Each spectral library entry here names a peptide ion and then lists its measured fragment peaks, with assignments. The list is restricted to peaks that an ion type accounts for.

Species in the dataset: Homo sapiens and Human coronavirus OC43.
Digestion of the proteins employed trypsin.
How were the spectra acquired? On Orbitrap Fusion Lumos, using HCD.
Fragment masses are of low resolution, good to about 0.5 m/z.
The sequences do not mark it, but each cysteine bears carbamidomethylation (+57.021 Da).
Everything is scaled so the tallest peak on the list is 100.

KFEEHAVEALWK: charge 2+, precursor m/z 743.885
129.1 = 70 y1-H2O
147.1 = 57 y1
159.0 = 100 Imm-W
333.1 = 92 y2
446.3 = 16 y3
517.2 = 19 b4-NH3 or y4
646.2 = 25 y5
647.2 = 14 y5 M+1
671.3 = 31 b5
672.3 = 14 b5 M+1
680.3 = 57 y11++
816.3 = 23 y7
841.3 = 14 b7
953.4 = 31 y8
1041.4 = 28 b9
1082.5 = 12 y9
1154.5 = 37 b10
Match confidence: 99%